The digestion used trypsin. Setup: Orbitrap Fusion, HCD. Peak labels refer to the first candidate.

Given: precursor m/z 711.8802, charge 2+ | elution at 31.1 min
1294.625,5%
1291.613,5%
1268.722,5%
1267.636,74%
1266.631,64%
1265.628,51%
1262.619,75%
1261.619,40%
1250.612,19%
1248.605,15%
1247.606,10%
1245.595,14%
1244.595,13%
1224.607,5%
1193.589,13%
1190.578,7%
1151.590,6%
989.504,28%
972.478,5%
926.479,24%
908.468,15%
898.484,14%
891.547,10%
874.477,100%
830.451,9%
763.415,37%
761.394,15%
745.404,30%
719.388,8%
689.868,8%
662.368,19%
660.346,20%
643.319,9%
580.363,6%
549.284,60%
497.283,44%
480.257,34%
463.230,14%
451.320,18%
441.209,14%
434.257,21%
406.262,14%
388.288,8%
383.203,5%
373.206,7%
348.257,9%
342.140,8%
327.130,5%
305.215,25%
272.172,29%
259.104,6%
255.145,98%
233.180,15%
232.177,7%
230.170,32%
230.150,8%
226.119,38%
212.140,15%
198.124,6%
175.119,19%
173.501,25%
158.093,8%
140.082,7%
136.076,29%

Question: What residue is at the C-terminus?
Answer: R (arginine).

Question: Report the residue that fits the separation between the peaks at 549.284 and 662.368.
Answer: The observed gap, 113.084, agrees with the residue mass of leucine or isoleucine (L/I), 113.084.

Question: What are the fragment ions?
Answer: 175.119 (y1) | 272.172 (y2) | 497.283 (y4) | 660.346 (y5) | 761.394 (y6) | 874.477 (y7) | 989.504 (y8) | 434.257 (b1) | 549.284 (b2) | 662.368 (b3) | 763.415 (b4) | 926.479 (b5) | 1151.590 (b7) | 158.093 (y1-NH3) | 255.145 (y2-NH3) | 383.203 (y3-NH3) | 480.257 (y4-NH3) | 643.319 (y5-NH3) | 972.478 (y8-NH3) | 745.404 (b4-H2O) | 908.468 (b5-H2O) | 406.262 (a1) | 898.484 (a5) | 198.124 (internal-PQ-CO) | 226.119 (internal-PQ) | 136.076 (imm(Y)) | 305.215 (intact tag)

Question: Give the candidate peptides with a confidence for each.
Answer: [+304.2071]-EDITYPQPR
How sure: 0.99

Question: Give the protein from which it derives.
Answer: Alpha-ketoglutarate-dependent dioxygenase alkB homolog 3 (Alkbh3, Q5XIC8), residues 123 to 131.

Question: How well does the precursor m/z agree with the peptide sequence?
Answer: Since the calculated m/z is 711.8810, the error works out to -1.2 ppm.

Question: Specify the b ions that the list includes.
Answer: b1, b2, b3, b4, b5 and b7.

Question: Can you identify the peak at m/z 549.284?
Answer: Peak at m/z 549.284, assigned b2: the first 2 residues (ED), charge 1+.